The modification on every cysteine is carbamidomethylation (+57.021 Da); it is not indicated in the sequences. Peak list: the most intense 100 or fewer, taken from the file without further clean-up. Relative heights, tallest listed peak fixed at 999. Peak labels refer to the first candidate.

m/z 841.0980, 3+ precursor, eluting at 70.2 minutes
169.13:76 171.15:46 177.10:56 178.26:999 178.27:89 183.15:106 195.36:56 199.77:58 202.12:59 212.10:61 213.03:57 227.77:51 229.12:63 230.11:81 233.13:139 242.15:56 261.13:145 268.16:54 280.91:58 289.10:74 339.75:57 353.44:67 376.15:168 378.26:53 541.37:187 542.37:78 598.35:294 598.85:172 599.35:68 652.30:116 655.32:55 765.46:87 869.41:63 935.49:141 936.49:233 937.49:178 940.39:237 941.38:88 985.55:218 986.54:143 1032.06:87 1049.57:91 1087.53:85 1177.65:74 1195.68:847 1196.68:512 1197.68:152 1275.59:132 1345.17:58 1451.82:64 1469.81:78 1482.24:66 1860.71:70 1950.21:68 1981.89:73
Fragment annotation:
1195.68  y11
1196.68  y11 13C
598.35  y11 2+
940.39  b7
985.55  y9
541.37  y5
598.85  y11 2+ 13C
376.15  b3
1197.68  y11 13C2
261.13  b2
986.54  y9 13C
935.49  y17 2+
233.13  a2
652.30  b5
941.38  b7 13C
765.46  y7
542.37  y5 13C
289.10  CQ internal
599.35  y11 2+ 13C2
229.12  LD internal
242.15  QI internal
655.32  PIGYSH internal
268.16  PIG internal
Leading candidate: M[Oxidation]LDLYCQISSVPIGYSHPALLK [probable, 90%]
Intensity explained: 54%
Cleavages seen: 8 of 21
Order not fixed by the main ion series: M1-L2, L4-Y5, C6-Q7, I8-V11, P12-I13, G14-Y15, S16-H17, P18-K22

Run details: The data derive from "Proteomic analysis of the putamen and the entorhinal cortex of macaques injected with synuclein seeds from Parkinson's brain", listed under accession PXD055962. Conditions of this sample: organism: Papio (baboon). The peptides come from proteins digested with trypsin. Spectra were recorded on Orbitrap Fusion Lumos using HCD fragmentation.